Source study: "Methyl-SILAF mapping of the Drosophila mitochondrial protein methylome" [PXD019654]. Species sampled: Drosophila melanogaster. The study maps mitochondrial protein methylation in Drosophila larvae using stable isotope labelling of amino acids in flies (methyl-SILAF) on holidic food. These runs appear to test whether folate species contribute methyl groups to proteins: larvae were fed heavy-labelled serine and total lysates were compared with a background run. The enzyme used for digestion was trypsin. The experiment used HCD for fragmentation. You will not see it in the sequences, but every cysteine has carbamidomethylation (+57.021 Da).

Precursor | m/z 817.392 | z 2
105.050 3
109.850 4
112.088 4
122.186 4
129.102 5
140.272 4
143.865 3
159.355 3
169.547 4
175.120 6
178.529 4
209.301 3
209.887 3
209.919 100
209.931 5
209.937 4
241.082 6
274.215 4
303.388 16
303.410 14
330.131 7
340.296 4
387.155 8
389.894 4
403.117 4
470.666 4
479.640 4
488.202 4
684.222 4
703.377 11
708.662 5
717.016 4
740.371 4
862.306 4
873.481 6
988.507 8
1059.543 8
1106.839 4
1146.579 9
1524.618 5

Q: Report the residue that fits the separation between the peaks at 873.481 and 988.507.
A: Gap of 115.026 observed, consistent with residue mass 115.027 for aspartate (D).

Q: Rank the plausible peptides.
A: (ac)-SEAGTSADAVAAEKER (confidence 0.99)

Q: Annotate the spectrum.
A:
112.088,imm. R-NH3
175.120,y1
241.082,b2-H2O
330.131,b3
387.155,b4
488.202,b5
703.377,y6
873.481,y8
988.507,y9
1059.543,y10
1146.579,y11